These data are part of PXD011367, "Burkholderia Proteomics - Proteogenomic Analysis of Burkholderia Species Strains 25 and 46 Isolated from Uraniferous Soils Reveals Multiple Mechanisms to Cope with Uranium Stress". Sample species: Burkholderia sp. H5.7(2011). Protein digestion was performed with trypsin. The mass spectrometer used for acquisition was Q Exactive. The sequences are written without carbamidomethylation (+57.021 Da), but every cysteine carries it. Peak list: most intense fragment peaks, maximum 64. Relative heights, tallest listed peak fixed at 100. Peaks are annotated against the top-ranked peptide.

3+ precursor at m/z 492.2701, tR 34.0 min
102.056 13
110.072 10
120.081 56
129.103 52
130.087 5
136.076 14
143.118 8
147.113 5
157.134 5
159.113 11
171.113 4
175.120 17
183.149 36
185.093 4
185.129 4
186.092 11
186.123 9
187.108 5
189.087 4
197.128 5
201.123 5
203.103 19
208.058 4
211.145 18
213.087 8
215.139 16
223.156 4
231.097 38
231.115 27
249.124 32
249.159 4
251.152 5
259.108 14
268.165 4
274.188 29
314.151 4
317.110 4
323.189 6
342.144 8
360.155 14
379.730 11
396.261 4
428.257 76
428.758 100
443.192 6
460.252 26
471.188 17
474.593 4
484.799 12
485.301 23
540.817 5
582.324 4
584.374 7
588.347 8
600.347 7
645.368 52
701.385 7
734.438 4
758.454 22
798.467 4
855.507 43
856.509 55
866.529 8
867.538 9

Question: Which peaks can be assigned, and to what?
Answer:
y8 2+ 428.257
imm F 120.081
y6 645.368
y8 855.507
internal TE 231.097
internal IP-CO 183.149
a2 249.124
y2 274.188
y4 460.252
y7 758.454
internal TE-CO 203.103
internal IP 211.145
y1 175.120
b3-H2O 360.155
b2-H2O 259.108
a1 102.056
y9 2+ 484.799
y7 2+ 379.730
internal GK 186.123
internal LG-CO 143.118
internal TE-H2O 213.087
y5 588.347
y6 2+ 323.189
internal PLGKGE 582.324
internal PLG 268.165
internal PLGK 396.261
internal LG 171.113

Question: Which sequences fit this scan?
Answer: EFTEIPLGKGEVR [0.99]

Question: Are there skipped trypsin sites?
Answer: The sequence shows 1: after K9.

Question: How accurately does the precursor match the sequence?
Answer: Calculated m/z: 492.2682; error: +3.9 ppm.

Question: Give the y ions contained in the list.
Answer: y1, y2, y4, y5, y6, y7, y8 and y9.